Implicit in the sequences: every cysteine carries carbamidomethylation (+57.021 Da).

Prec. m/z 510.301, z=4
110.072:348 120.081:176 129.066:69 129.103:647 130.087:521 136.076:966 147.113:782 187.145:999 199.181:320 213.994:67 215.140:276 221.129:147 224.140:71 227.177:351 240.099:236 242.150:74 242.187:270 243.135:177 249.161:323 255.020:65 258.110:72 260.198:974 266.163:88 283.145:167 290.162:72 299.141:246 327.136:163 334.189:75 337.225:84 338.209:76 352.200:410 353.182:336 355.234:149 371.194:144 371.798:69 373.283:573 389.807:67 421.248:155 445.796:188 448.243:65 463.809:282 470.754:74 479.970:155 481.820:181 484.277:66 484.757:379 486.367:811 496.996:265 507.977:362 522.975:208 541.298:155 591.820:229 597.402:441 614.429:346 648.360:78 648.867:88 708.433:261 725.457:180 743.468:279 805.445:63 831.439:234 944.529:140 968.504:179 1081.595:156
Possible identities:
* TLHKKTFYYLEQLILK (0.99)
Calculated monoisotopic mass: 2037.1663 Da
Intensity explained: 71%
Bonds covered: 9 of 15
Protein: 60S ribosomal export protein NMD3 (NMD3, Q96D46)
Protein positions: 163-178
Organism: Homo sapiens
Observed mass: 2037.175 Da
Fragment ions:
  147.11 y1
  260.20 y2
  373.28 y3
  187.15 y3++
  486.37 y4
  614.43 y5
  743.47 y6
  215.14 b2
  352.20 b3
  591.82 b9++
  648.36 b10++
  129.10 y1-H2O
  130.09 y1-NH3
  242.19 y2-H2O
  597.40 y5-NH3
  725.46 y6-H2O
  334.19 b3-H2O
  199.18 int(LI-CO)
  227.18 int(LI)
  240.10 int(EQ-H2O)
  242.15 int(QL)
  243.14 int(LE)
  258.11 int(EQ)
  266.16 int(HK)
  299.14 int(YY-CO)
  327.14 int(YY)
  353.18 int(LEQ-H2O)
  355.23 int(QLI)
  371.19 int(LEQ)
  484.28 int(LEQL)
  110.07 imm H
  120.08 imm F
  136.08 imm Y
  648.87 b10++ 13C

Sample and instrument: Origin (species): Homo sapiens. The proteins had been digested by trypsin. Fragmentation method: HCD.